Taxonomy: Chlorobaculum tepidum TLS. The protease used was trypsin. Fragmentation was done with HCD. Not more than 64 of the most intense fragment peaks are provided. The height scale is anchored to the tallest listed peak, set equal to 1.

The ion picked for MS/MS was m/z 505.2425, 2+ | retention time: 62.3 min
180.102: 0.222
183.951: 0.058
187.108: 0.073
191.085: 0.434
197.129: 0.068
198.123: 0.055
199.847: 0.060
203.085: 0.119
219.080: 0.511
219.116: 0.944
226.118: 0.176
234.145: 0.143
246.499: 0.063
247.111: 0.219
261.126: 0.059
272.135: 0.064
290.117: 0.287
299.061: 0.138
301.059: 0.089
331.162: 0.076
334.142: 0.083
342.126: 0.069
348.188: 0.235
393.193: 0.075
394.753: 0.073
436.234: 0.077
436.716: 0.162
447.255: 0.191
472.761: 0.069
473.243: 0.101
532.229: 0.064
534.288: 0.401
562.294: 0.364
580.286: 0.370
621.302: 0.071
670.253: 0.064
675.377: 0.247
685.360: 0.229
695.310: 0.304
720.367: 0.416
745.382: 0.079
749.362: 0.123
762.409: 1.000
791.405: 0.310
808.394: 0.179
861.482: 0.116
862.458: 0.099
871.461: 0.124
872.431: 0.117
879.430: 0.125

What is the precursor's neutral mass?
1008.470 Da, i.e. (m/z − 1.00728) × 2.

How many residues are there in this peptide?
The peptide is 9 residues long.

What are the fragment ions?
234.145,y2 +SK
348.188,y3 +N
447.255,y4 +V
534.288,y5 +S
720.367,y6 +W
791.405,y7 +A
219.080,b2 +M(ox)A
290.117,b3 +A
331.162,y3-17
226.118,b3-64
191.085,a2
473.243,parent-64^2+

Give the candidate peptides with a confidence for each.
M(ox)AAWSVNSK
Estimated probability: 0.99

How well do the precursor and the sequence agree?
From the calculated m/z, 505.2422, an error of +0.6 ppm follows.

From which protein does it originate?
Isocitrate dehydrogenase [NADP] (icd, Q8KFH5), residues 163 to 171.

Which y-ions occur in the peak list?
y2, y3, y4, y5, y6 and y7.

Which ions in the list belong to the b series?
b2 and b3.